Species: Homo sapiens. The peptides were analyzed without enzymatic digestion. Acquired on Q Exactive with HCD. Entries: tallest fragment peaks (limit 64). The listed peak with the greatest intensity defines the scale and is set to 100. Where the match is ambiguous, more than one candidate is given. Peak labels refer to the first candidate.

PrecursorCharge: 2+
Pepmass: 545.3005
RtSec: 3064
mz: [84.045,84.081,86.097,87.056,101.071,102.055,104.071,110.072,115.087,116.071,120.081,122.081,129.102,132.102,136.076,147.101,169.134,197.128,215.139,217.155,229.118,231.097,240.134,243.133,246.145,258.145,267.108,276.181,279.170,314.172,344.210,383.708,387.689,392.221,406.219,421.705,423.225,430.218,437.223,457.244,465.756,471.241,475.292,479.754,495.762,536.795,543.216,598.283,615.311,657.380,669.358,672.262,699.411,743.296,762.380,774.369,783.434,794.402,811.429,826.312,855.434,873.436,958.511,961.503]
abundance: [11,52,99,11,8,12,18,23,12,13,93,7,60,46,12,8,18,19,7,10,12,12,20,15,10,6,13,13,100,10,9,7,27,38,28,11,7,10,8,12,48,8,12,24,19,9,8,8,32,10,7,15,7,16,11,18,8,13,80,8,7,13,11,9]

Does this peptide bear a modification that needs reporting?
No, there is none to report.

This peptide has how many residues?
Its length is 9 residues.

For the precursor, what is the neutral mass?
1088.586 Da, obtained as 2 × (m/z − 1.00728).

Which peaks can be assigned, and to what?
ion	m/z
y1	132.102
y2	279.170
y4	475.292
y8	961.503
b2	258.145
b5	615.311
b7	811.429
b7^2	406.219
b8^2	479.754
b2-18	240.134
b5-17	598.283
b7-17	794.402
b8-17^2	471.241
a7	783.434
internal-PV-28	169.134
internal-PV	197.128
E-18 immonium	84.045
K-17 immonium	84.081
L/I immonium	86.097
N immonium	87.056
E immonium	102.055
F immonium	120.081

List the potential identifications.
KEKNDPVFL (confidence 99%)

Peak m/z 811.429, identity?
The signal at m/z 811.429 is annotated b7: the first 7 residues (KEKNDPV), charge 1+.

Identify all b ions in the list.
b2, b5, b7 and b8.